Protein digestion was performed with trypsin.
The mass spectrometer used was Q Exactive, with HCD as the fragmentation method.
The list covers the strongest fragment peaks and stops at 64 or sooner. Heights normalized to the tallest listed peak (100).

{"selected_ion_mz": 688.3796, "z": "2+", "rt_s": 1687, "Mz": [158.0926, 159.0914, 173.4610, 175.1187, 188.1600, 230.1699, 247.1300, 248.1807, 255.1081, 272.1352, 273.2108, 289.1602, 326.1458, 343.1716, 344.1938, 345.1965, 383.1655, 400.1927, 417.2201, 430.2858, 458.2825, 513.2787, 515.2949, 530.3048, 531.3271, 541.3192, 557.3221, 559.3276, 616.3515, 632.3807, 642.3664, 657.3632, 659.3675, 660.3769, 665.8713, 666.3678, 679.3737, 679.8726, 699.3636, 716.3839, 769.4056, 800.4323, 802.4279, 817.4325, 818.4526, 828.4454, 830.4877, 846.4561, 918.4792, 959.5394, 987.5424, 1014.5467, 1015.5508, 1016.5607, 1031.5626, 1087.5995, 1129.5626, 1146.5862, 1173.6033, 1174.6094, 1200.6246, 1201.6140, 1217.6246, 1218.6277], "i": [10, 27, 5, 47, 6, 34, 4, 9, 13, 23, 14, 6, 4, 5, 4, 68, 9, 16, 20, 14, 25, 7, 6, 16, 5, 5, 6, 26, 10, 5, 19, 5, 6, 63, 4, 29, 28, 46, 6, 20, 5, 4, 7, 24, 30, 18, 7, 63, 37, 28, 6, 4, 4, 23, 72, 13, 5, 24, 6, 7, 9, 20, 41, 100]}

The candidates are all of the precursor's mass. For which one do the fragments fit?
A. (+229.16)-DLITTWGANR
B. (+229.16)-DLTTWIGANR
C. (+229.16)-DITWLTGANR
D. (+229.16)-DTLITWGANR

B: (+229.16)-DLTTWIGANR. Matches (b and y ions) = 10 for A, 16 for B, 12 for C and 10 for D.

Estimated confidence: very high
Peak assignments: [(158.0926, "y1-NH3"), (159.0914, "Imm-W"), (175.1187, "y1"), (230.1699, "cleaved tag"), (272.1352, "y2-NH3"), (289.1602, "y2"), (343.1716, "y3-NH3"), (345.1965, "b1"), (400.1927, "y4-NH3"), (417.2201, "y4"), (430.2858, "a2"), (458.2825, "b2"), (513.2787, "y5-NH3"), (530.3048, "y5"), (541.3192, "b3-H2O"), (559.3276, "b3"), (632.3807, "a4"), (642.3664, "b4-H2O"), (660.3769, "b4"), (679.3737, "precursor-H2O 2+"), (679.8726, "precursor-NH3 2+"), (699.3636, "y6-NH3"), (716.3839, "y6"), (817.4325, "y7"), (828.4454, "b5-H2O"), (846.4561, "b5"), (918.4792, "y8"), (959.5394, "b6"), (1016.5607, "b7"), (1031.5626, "y9"), (1087.5995, "b8")]